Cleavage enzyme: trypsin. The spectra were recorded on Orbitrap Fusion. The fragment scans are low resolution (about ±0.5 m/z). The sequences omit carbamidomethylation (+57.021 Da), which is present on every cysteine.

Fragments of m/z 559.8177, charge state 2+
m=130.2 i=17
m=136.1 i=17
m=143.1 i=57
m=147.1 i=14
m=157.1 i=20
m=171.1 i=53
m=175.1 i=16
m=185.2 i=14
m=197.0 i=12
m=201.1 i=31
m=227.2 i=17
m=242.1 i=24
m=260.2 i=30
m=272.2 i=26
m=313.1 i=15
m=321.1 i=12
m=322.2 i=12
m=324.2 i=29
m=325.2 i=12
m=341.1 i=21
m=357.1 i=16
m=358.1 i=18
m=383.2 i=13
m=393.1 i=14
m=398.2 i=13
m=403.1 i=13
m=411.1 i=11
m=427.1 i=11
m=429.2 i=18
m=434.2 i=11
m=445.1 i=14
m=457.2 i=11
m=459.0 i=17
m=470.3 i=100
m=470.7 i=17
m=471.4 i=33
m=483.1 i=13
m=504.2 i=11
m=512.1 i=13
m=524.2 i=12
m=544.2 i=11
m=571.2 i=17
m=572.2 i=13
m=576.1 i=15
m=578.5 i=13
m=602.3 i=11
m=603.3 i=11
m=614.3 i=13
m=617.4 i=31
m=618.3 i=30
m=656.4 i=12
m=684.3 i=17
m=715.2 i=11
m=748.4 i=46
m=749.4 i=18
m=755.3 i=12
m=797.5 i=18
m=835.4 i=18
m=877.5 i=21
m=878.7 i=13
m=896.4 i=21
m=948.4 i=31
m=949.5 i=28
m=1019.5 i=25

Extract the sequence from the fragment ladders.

For the precursor at m/z 559.8177 in charge state 2+, the neutral mass is 1117.621 Da.

The y ions, taken from the C-terminus, build up from water plus a proton (19.018):
y1 147.1: +128.1 = K/Q
y2 260.2: +113.1 = L/I
y4 470.3: +210.1 = a gap that may be L/I + P (this step gives no order)
y5 617.4: +147.1 = F
y6 748.4: +131.0 = M
y7 877.5: +129.1 = E
y8 948.4: +70.9 = A
y9 1019.5: +71.1 = A
Last y ion to whole peptide (MH+): 99.1 = V

b ions read from the N-terminal end; the starting point is a proton (1.007):
b2 171.1: +170.1 = a gap that may be A + V, or G + L/I (this step gives no order)
b3 242.1: +71.0 = A

Reading, N- to C-terminus: VAAEMF<210.1>L(K/Q) (unresolved stretches are given as masses). Mass does not tell L from I, so L stands for either.

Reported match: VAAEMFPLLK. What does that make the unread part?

- PL: calculated 210.137, observed 210.1
Peptide mass: 1117.621 Da (calculated).

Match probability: 0.99
Peak annotations: 143.1 [a2], 147.1 [y1], 171.1 [b2], 242.1 [b3], 260.2 [y2], 470.3 [y4], 617.4 [y5], 748.4 [y6], 749.4 [y6 13C], 877.5 [y7], 948.4 [y8], 1019.5 [y9]